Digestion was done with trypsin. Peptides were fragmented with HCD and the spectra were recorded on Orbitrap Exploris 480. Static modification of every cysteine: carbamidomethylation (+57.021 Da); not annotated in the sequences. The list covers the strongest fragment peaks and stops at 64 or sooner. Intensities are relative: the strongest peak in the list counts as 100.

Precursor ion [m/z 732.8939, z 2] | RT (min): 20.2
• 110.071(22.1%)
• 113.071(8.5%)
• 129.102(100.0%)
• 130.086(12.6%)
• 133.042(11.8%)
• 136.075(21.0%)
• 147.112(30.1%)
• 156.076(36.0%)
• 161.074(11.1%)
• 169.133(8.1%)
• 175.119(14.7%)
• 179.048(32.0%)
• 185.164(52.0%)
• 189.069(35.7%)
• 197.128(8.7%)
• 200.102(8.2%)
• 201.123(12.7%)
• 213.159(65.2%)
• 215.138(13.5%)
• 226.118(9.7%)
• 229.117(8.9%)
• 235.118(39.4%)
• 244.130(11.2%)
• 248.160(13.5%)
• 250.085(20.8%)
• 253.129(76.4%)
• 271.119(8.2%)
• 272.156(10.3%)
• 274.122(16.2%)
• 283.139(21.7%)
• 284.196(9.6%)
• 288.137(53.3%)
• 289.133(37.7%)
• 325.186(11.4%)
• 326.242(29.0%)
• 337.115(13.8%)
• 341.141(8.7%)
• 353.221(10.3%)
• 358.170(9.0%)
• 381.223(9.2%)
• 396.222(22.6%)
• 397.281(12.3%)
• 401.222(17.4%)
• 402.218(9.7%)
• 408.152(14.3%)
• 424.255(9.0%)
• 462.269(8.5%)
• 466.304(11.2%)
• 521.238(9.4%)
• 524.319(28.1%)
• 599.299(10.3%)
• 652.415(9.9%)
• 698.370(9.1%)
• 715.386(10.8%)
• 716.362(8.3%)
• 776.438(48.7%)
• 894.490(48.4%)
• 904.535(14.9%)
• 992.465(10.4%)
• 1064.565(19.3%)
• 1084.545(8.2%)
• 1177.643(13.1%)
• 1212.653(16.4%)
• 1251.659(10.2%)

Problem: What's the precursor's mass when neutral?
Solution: (m/z − 1.00728) × 2 = 1463.773 Da.

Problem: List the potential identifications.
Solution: GMVLCKPGQIKPH, probability 0.99

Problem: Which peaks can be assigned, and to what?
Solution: immonium H at 110.071; immonium C(cam) at 133.042; y1 at 156.076; a2 at 161.074; b2 at 189.069; y2-H2O at 235.118; y2 at 253.129; internal-PGQ at 283.139; b3 at 288.137; y3 at 381.223; internal-PGQI at 396.222; b4 at 401.222; internal-LCK at 402.218; internal-PGQIK at 524.319; y7 at 776.438; y8 at 904.535; y9 at 1064.565; y10 at 1177.643; b11 at 1212.653